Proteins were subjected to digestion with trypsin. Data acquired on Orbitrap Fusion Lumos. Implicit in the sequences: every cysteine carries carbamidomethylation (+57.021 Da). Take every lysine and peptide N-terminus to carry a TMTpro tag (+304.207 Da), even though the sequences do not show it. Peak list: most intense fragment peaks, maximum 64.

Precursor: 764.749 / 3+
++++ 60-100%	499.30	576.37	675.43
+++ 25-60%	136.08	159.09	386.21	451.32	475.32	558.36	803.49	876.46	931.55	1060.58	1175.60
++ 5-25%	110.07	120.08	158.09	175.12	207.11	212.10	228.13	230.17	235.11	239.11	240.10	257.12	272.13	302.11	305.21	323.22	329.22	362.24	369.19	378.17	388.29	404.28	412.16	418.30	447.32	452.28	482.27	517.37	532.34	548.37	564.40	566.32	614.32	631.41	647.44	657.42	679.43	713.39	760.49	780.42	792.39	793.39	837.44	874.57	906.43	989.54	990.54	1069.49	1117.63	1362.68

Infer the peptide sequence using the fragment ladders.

Precursor m/z 764.749, charge 3+, neutral mass 2291.225 Da.

y-ion ladder, read starting at the C-terminus, from H2O plus a proton (19.018):
y1 175.12: +156.10 = R
y3 386.21: +211.09 = a gap consistent with N + P
y4 499.30: +113.09 = L/I
y5 614.32: +115.02 = D
y6 713.39: +99.07 = V
y7 876.46: +163.07 = Y
y8 989.54: +113.08 = L/I
y9 1060.58: +71.04 = A
y10 1175.60: +115.02 = D
MH+ exceeds the last y ion by 1116.63, corresponding to an unassigned stretch

The b series goes from the N-terminus, and its starting value is a proton (1.007):
b1 362.24: +361.23 = G with the terminal +304.21
b2 475.32: +113.08 = L/I
b3 576.37: +101.05 = T
b4 675.43: +99.06 = V
b5 803.49: +128.06 = Q
b6 931.55: +128.06 = Q
b7 1117.63: +186.08 = W

Reading, N- to C-terminus: GLTVQQWDALYVDL{211.09}R (unresolved stretches are given as masses). Any L could be I.

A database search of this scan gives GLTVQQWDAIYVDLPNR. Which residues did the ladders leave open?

The gap of 211.09 is PN, calculated 211.096.
Total: 2291.223 Da calculated, 2291.225 Da from the precursor.

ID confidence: 99%
Assignments: [(136.08, "Imm-Y"), (158.09, "y1-NH3"), (159.09, "Imm-W"), (175.12, "y1"), (212.10, "internal-PN"), (228.13, "internal-VQ"), (257.12, "internal-QQ"), (272.13, "y2-NH3"), (302.11, "internal-WD"), (305.21, "intact tag"), (362.24, "b1"), (369.19, "y3-NH3"), (378.17, "internal-YVD"), (386.21, "y3"), (447.32, "a2"), (475.32, "b2"), (482.27, "y4-NH3"), (499.30, "y4"), (548.37, "a3"), (558.36, "b3-H2O"), (576.37, "b3"), (614.32, "y5"), (647.44, "a4"), (657.42, "b4-H2O"), (675.43, "b4"), (713.39, "y6"), (803.49, "b5"), (876.46, "y7"), (931.55, "b6"), (989.54, "y8"), (1060.58, "y9"), (1117.63, "b7"), (1175.60, "y10")]